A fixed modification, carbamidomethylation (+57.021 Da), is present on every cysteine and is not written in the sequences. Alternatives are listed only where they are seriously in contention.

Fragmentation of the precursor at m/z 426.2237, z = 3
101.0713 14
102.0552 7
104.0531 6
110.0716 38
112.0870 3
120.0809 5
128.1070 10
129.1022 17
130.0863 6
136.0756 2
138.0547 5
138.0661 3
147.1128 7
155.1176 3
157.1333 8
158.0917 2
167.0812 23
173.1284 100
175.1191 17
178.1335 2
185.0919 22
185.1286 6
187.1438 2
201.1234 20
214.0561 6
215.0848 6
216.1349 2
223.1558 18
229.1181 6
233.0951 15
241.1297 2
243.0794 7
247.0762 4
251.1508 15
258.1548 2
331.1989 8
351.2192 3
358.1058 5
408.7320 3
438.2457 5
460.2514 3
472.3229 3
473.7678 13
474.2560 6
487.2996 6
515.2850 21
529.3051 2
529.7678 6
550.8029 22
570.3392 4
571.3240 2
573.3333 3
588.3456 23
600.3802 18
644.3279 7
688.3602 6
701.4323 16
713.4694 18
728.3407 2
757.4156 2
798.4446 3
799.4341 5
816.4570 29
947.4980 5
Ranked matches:
#1 TVEMDLTRPSK - 0.99
Mass error: -0.0 ppm
Share of listed intensity explained: 44%
Source protein: Reelin (DPMN_131701, A0A9D4FR46)
Protein's organism: Dreissena polymorpha
Ion assignments:
101.0713 14 unassigned
102.0552 7 imm E
104.0531 6 imm M
110.0716 38 unassigned
112.0870 3 imm R-NH3
120.0809 5 unassigned
128.1070 10 unassigned
129.1022 17 y1-H2O
130.0863 6 y1-NH3
136.0756 2 unassigned
138.0547 5 unassigned
138.0661 3 unassigned
147.1128 7 y1
155.1176 3 unassigned
157.1333 8 unassigned
158.0917 2 unassigned
167.0812 23 unassigned
173.1284 100 a2
175.1191 17 unassigned
178.1335 2 unassigned
185.0919 22 unassigned
185.1286 6 unassigned
187.1438 2 unassigned
201.1234 20 b2
214.0561 6 unassigned
215.0848 6 unassigned
216.1349 2 y2-H2O
223.1558 18 unassigned
229.1181 6 unassigned
233.0951 15 unassigned
241.1297 2 unassigned
243.0794 7 unassigned
247.0762 4 unassigned
251.1508 15 unassigned
258.1548 2 unassigned
331.1989 8 y3
351.2192 3 y6^2
358.1058 5 unassigned
408.7320 3 y7^2
438.2457 5 unassigned
460.2514 3 unassigned
472.3229 3 unassigned
473.7678 13 unassigned
474.2560 6 y8^2
487.2996 6 y4
515.2850 21 unassigned
529.3051 2 unassigned
529.7678 6 y9-H2O^2
550.8029 22 unassigned
570.3392 4 y5-H2O
571.3240 2 y5-NH3
573.3333 3 unassigned
588.3456 23 y5
600.3802 18 unassigned
644.3279 7 unassigned
688.3602 6 unassigned
701.4323 16 y6
713.4694 18 unassigned
728.3407 2 unassigned
757.4156 2 unassigned
798.4446 3 y7-H2O
799.4341 5 y7-NH3
816.4570 29 y7
947.4980 5 y8

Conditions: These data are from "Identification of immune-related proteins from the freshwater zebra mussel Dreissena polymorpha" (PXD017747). The biological source of the sample is Dreissena polymorpha. Proteolysis was carried out with trypsin. The spectra were recorded on Q Exactive HF.